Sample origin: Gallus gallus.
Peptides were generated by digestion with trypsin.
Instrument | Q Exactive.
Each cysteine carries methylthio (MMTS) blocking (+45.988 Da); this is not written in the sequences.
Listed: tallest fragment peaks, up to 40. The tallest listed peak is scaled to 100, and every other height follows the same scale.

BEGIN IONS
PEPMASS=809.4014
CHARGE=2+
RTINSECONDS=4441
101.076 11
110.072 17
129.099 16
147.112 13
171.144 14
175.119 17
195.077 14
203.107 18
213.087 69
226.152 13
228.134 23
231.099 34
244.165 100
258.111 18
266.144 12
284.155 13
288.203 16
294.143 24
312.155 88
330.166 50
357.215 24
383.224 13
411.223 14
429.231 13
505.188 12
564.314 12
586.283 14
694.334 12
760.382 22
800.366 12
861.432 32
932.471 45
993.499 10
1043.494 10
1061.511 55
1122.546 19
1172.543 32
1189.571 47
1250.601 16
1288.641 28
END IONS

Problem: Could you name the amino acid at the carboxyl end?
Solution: K, lysine.

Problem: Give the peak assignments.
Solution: 147.11: y1 +K; 244.17: y2 +P; 760.38: y7; 861.43: y8 +T; 932.47: y9 +A; 1061.51: y10 +E; 1189.57: y11 +Q; 1288.64: y12 +V; 231.10: b2 +ET; 330.17: b3 +V; 429.23: b4 +V; 1043.49: y10-H2O; 1172.54: y11-NH3; 586.28: y11-H2O^2; 213.09: b2-H2O; 312.16: b3-H2O; 411.22: b4-H2O; 228.13: int(VQ); 258.11: int(QE)

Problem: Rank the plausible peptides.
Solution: ETVVQEATSNSDIPK
Confidence in the match: high

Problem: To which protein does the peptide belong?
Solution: Serine/arginine repetitive matrix protein 1 (SRRM1, Q5ZMJ9), residues 230 to 244.

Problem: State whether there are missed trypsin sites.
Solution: No missed sites.